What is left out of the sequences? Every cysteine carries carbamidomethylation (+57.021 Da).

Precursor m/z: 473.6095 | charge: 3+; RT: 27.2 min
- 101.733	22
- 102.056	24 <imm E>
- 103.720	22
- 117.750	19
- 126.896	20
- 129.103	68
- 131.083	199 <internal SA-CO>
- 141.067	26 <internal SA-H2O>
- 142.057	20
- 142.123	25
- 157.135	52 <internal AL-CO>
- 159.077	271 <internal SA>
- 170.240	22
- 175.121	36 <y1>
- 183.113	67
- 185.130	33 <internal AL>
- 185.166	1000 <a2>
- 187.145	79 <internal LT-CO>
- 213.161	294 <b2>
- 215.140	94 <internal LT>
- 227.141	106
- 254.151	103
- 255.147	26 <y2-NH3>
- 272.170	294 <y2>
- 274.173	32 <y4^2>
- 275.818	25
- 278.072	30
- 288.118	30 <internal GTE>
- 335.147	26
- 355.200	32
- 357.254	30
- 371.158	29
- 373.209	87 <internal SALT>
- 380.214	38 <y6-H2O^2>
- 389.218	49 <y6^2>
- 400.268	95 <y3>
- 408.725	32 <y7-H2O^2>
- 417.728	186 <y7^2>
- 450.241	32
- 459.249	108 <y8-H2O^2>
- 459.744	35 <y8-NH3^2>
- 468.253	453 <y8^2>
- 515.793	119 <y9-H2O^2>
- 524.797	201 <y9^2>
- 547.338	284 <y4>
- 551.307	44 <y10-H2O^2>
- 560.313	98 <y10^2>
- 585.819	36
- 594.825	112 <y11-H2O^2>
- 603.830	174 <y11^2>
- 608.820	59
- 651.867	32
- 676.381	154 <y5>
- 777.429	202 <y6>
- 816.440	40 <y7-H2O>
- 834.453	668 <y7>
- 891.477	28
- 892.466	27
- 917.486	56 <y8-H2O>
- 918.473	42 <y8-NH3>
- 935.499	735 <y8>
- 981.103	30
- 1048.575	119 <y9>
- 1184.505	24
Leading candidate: VLSALTGTEFKPR (99%)
Monoisotopic mass: 1417.7929 Da
Precursor mass error: +9.7 ppm
Cleavages seen: 11 of 12
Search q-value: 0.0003
Neutral mass: 1417.807 Da
Residues the ladder does not order: V1-L2

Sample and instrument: Species in the dataset: Influenza B virus and Influenza B virus (B/Yamanashi/61/2008). Sample conditions: strain: B/Yamanashi/61/2008; extract: in-gel tryptic digest. The enzyme used for digestion was trypsin. Data acquired on Q Exactive.